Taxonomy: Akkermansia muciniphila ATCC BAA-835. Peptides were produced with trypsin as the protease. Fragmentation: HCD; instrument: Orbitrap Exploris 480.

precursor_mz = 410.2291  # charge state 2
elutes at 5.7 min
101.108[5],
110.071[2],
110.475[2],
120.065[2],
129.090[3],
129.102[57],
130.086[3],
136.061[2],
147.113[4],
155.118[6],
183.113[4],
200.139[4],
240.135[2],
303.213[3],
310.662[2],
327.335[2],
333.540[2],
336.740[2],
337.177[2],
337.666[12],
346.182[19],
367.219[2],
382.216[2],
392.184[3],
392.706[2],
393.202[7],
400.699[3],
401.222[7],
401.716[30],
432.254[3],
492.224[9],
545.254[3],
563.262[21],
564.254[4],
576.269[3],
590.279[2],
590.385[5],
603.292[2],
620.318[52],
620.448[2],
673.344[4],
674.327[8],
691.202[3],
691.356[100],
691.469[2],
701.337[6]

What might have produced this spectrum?
KAGMERK
How sure: 0.99
Also possible: none

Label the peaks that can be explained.
a1 at 101.108 | y1-H2O at 129.102 | y1-NH3 at 130.086 | y1 at 147.113 | b2-NH3 at 183.113 | b2 at 200.139 | b3-NH3 at 240.135 | y2 at 303.213 | y5^2 at 310.662 | b6^2 at 337.177 | y6-NH3^2 at 337.666 | y6^2 at 346.182 | parent-H2O^2 at 401.222 | parent-NH3^2 at 401.716 | y3 at 432.254 | y5-NH3 at 603.292 | y5 at 620.318 | b6 at 673.344 | y6-NH3 at 674.327 | y6 at 691.356